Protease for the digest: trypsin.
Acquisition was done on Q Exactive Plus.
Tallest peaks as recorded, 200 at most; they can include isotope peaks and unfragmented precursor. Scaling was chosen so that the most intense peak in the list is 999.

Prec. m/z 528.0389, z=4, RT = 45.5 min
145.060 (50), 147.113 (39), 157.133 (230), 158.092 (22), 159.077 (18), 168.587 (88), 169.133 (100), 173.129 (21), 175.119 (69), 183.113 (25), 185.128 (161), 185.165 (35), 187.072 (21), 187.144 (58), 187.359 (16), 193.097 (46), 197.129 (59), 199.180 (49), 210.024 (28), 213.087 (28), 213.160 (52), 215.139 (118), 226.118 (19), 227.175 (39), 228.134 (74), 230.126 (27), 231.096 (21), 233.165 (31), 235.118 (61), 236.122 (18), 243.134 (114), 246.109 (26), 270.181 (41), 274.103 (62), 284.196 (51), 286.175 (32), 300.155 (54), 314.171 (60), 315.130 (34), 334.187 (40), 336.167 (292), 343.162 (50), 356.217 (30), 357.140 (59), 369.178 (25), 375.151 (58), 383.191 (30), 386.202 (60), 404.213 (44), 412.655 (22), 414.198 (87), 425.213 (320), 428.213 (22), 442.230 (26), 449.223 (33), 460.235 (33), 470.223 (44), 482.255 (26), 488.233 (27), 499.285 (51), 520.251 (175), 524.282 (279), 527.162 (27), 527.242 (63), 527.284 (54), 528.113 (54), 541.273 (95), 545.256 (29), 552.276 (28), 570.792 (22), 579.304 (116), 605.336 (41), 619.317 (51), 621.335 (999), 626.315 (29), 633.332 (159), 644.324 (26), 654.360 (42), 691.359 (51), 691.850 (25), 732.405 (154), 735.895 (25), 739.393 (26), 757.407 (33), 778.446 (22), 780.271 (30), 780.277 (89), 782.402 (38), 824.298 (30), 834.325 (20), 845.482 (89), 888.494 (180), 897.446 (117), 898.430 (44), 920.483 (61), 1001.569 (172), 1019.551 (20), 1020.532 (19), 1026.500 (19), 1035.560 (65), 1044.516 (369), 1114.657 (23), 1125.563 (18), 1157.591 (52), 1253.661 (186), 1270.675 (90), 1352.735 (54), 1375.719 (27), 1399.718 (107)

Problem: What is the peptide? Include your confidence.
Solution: SGETLGVLVPHVGEIPVSYR, 0.99

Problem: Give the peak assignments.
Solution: b2 (145.060), y1-NH3 (158.092), y1 (175.119), a3 (246.109), internal LGV (270.181), b3 (274.103), internal GEI (300.155), internal VPH (334.187), b4-H2O (357.140), b4 (375.151), y3 (425.213), b5-H2O (470.223), b5 (488.233), internal PHVGE (520.251), y4 (524.282), b6 (545.256), y5 (621.335), b7-H2O (626.315), internal PHVGEI (633.332), b7 (644.324), b15-H2O++ (735.895), b8-H2O (739.393), b8 (757.407), y8 (920.483), y9 (1019.551), y11 (1253.661), y12 (1352.735), b14 (1375.719)

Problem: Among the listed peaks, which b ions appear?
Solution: b2, b3, b4, b5, b6, b7, b8 and b14.

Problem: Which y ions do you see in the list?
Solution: y1, y3, y4, y5, y8, y9, y11 and y12.

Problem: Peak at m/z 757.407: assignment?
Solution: m/z 757.407 represents b8, namely the first 8 residues (SGETLGVL), charge 1+.